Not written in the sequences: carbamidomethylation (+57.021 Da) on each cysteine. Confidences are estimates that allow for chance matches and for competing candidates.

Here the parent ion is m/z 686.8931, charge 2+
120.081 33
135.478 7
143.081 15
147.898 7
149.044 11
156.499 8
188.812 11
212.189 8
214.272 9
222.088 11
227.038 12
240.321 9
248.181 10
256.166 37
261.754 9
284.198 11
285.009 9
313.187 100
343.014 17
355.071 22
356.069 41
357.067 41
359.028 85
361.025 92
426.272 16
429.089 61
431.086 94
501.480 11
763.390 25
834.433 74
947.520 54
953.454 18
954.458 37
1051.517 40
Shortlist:
* (carb)-VLGLIASNQLSSK	strong, 85%
Calculated mass: 1371.7722 Da
Error: -0.4 ppm
Observed mass: 1371.772 Da
Residues whose order the peaks leave open: S7-K13
Assignments:
m/z 143.081: b1
m/z 256.166: b2
m/z 284.198: internal-LGL
m/z 313.187: b3
m/z 426.272: b4
m/z 763.390: y7
m/z 834.433: y8
m/z 947.520: y9

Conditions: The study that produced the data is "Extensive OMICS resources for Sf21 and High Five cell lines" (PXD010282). Species in the dataset: Spodoptera frugiperda and Trichoplusia ni. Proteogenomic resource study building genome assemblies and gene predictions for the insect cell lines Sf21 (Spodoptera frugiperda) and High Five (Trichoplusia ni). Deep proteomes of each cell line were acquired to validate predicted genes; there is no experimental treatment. Experimental condition: strain: High Five; material: cells; extract: tryptic peptides, high pH reversed-phase prefractionated; method: MaxQuant Andromeda peak list, HCD FTMS. The protein sample was treated with trypsin for digestion. Peaks come from MaxQuant's processed lists, in which most multiply charged fragments are given as 1+.